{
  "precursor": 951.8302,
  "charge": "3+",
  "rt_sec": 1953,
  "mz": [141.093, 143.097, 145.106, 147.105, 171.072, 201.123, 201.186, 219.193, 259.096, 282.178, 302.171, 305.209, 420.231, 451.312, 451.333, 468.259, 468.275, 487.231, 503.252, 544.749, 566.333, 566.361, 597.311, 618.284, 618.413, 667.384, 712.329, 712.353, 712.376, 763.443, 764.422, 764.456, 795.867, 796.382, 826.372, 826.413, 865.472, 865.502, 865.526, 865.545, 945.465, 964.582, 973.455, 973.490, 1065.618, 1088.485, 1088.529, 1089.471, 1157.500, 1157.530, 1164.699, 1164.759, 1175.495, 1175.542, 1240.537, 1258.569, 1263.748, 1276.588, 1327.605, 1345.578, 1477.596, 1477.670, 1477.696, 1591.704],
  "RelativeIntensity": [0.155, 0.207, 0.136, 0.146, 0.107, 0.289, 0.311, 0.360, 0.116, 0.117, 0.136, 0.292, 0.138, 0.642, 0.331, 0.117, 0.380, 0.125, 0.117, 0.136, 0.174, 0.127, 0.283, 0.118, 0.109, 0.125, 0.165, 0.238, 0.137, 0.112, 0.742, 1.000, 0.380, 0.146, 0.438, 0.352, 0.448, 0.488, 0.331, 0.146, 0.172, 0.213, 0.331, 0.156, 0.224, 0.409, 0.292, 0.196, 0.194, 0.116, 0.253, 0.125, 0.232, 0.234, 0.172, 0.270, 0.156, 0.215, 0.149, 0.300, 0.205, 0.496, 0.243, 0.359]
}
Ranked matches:
#1 [+304.2054]-YEDNFDSTSNLVVTVTPTDK[+304.2054] - 0.99
Modifications: an iTRAQ 8-plex tag on the N-terminus and an iTRAQ 8-plex tag on K20 | Calculated mass: 2852.4541 Da | Matched intensity: 40% | Cleavages seen: 15 of 19 | Precursor neutral mass: 2852.469 Da
Peak annotations:
  451.312 y1
  667.384 y3
  764.456 y4
  865.502 y5
  1065.618 y7
  1164.699 y8
  1263.748 y9
  468.275 b1
  597.311 b2
  712.353 b3
  826.372 b4
  973.455 b5
  1088.485 b6
  1175.495 b7
  1276.588 b8
  1157.500 b7-H2O
  1258.569 b8-H2O
  1345.578 b9-H2O
  945.465 a5
  302.171 int(TVT)

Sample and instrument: Material from Arachis hypogaea was analysed. Sample conditions: run type: fraction series; material: shell; extract: high-pH reversed-phase peptide fraction; itraq channels: mixed treatment conditions. enzyme=trypsin. Note that the instrument was TripleTOF 5600.